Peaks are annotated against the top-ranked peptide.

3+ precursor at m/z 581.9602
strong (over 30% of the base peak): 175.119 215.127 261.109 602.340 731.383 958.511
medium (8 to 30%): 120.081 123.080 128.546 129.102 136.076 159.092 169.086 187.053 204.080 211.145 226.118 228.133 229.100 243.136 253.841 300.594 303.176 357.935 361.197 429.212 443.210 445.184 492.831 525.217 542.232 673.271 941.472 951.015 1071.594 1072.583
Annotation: 175.119 is y1+; 361.197 is y2+; 602.340 is y4+; 731.383 is y5+; 958.511 is y7+; 1071.594 is y8+; 445.184 is b4+; 542.232 is b5+; 673.271 is b6+; 941.472 is y7-NH3+; 525.217 is b5-NH3+; 204.080 is a2+; 228.133 is int(IN); 229.100 is int(PM); 159.092 is immonium W
Candidates, best first: {"GC(+71.04)VNPMINIEQLWR": "70%", "another sequence or form": "30%"}
Precursor neutral mass: 1742.859 Da

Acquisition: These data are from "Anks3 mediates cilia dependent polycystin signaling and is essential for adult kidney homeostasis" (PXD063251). Taxonomy: Mus musculus. The study asks how Anks3 mediates cilia-dependent polycystin signaling in the kidney. Anks3 was immunoprecipitated from primary kidney cell cultures of an inducible Pkd1 conditional mouse line, with (Pkd1 knockout) or without (wild type) in vitro doxycycline induction, three mice each. The Anks3 interactors and phosphorylation changes were compared by label-free proteomics. Anti-Anks3 immunoprecipitation with Protein G magnetic beads; SDS-PAGE, 75 kDa band excised, in-gel reduction, alkylation and trypsin digestion; nanoACQUITY C18 nanoLC, Orbitrap HCD MS/MS, label-free quantitation, triplicate injections. Conditions of this sample: strain: Pkd1 flox/flox; Pax8rtTA; TetOCre; material: primary kidney cell culture; extract: anti-Anks3 immunoprecipitate, 75 kDa gel band. The peptides come from proteins digested with trypsin. The data come from Q Exactive Plus.